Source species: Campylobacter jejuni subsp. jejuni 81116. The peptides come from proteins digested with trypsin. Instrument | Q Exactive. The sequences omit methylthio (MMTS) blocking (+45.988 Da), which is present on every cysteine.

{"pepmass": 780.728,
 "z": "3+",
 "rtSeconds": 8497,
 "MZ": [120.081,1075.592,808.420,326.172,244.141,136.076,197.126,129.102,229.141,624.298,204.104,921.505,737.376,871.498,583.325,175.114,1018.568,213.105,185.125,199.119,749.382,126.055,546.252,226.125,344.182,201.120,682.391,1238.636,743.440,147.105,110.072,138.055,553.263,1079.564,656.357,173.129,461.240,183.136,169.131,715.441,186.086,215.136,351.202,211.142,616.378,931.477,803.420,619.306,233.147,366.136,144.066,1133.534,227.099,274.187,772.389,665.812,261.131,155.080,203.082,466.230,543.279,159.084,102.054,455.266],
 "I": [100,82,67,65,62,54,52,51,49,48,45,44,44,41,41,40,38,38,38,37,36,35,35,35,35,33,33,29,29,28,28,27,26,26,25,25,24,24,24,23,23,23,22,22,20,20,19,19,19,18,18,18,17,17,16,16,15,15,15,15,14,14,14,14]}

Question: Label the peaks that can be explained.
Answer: [(120.08, "imm F"), (129.10, "y1-H2O"), (227.10, "b2-NH3"), (351.20, "y3"), (466.23, "y4"), (543.28, "b5"), (553.26, "y5"), (624.30, "y6"), (656.36, "b6"), (665.81, "b13-H2O 2+"), (737.38, "y7"), (803.42, "b7"), (808.42, "y8"), (921.51, "y9"), (931.48, "b9"), (1079.56, "y11"), (1133.53, "b11")]

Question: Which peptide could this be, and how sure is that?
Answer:
* KDADILFGASDQSALAIASDFGK (very high)

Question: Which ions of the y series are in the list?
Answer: y3, y4, y5, y6, y7, y8, y9 and y11.

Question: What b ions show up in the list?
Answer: b5, b6, b7, b9 and b11.

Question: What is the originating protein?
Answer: Accessory colonization factor AcfC (C3I27_08100, A0AAE8G659), residues 65 to 87; it is shared, with other genes numbering 2.

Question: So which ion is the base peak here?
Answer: Identity of m/z 120.081: imm F - the immonium ion of phenylalanine.